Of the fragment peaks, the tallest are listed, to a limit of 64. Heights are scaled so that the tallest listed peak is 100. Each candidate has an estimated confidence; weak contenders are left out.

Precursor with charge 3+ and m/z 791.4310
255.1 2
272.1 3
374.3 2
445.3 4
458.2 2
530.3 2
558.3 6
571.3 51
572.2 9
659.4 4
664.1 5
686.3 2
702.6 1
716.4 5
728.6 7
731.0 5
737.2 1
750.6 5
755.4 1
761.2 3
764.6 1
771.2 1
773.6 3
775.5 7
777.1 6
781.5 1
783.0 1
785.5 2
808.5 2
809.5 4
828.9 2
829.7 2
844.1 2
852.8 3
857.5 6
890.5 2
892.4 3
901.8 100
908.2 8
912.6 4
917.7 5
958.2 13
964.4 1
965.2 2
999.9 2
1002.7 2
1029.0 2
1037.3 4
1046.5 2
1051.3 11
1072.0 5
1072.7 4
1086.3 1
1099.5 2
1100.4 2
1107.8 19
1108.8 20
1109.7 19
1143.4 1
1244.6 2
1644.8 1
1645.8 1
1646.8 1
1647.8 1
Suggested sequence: [TMT6plex]-GSAITGPVGK[TMT6plex]EC[Carbamidomethyl]ADLWPR
Estimated probability: 0.99
Runners-up: none
Modified residues: a TMT 6/10/11-plex tag on the N-terminus, a TMT 6/10/11-plex tag on K10 and carbamidomethylation on C12 | Observed mass: 2371.271 Da | Residues the ladder does not order: G1-S2, P7-V8, G9-K10, C12-A13
Assigned peaks: 272.1 -> y2, 374.3 -> b2, 445.3 -> b3, 458.2 -> y3, 558.3 -> b4, 571.3 -> y4, 572.2 -> y4 M+1, 659.4 -> b5, 664.1 -> b10^2+, 716.4 -> b6, 728.6 -> b11^2+, 731.0 -> y10^2+, 828.9 -> y12^2+, 844.1 -> b13^2+, 857.5 -> y13^2+, 901.8 -> b14^2+, 908.2 -> y14^2+, 912.6 -> b8, 958.2 -> b15^2+, 999.9 -> y16^2+, 1046.5 -> y8, 1051.3 -> b16^2+, 1099.5 -> b17^2+

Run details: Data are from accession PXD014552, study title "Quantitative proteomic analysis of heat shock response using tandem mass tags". The specimen is from Saccharomyces cerevisiae. Yeast proteome changes during the heat shock response were quantified with TMT 2-plex labelling to assess the precision of peptide-level quantitation using multinotch MS3. Each labelled mix combines two conditions, was fractionated by basic-pH reversed-phase chromatography, and was analysed as a series of fractions; three such experiments were run. Fragment m/z values are accurate only to about 0.5.